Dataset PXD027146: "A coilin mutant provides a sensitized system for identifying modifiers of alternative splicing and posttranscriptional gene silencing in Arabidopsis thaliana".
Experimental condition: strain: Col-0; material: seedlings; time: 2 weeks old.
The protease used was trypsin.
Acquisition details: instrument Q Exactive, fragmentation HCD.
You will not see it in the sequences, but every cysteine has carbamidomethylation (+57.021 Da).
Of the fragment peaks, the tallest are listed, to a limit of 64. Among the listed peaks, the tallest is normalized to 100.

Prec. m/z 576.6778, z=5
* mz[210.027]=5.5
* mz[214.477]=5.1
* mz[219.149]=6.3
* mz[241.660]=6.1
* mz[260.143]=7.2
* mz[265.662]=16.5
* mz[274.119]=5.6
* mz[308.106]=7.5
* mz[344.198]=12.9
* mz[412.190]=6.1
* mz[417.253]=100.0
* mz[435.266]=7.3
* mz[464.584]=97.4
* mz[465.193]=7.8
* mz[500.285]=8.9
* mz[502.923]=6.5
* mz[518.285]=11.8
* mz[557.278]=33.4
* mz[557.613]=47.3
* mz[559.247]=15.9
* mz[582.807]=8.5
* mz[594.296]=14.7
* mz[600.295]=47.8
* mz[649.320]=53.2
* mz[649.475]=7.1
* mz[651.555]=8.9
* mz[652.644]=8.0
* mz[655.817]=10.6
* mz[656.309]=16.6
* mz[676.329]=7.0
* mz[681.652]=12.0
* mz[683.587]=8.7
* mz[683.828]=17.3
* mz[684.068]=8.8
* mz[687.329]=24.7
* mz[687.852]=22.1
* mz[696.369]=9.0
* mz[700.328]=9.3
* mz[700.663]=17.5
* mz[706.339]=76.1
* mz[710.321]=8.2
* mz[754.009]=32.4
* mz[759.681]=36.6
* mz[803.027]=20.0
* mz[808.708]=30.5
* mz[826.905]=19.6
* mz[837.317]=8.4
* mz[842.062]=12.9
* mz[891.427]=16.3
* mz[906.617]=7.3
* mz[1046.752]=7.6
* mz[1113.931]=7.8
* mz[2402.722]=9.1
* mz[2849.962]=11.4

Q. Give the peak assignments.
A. 260.14 -> b2, 308.11 -> int(FC), 344.20 -> int(PVF), 417.25 -> y6++, 435.27 -> y3, 464.58 -> y11+++, 502.92 -> y12+++, 518.29 -> y8++, 557.28 -> y13+++, 557.61 -> y13+++ iso1, 582.81 -> y9++, 600.30 -> y14+++, 649.32 -> y15+++, 687.33 -> y16+++, 687.85 -> y11-NH3++, 696.37 -> y11++, 706.34 -> y17+++, 759.68 -> y18+++, 808.71 -> y19+++, 826.91 -> y13-NH3++, 891.43 -> y14-NH3++

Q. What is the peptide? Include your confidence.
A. MKPVFCGNFEYDARESDLERLFR, 0.99

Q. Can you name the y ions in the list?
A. y3, y6, y8, y9, y11, y12, y13, y14, y15, y16, y17, y18 and y19.

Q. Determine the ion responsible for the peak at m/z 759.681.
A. The peak at m/z 759.681 is y18+++: the last 18 residues (CGNFEYDARESDLERLFR), charge 3+.

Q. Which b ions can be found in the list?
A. b2.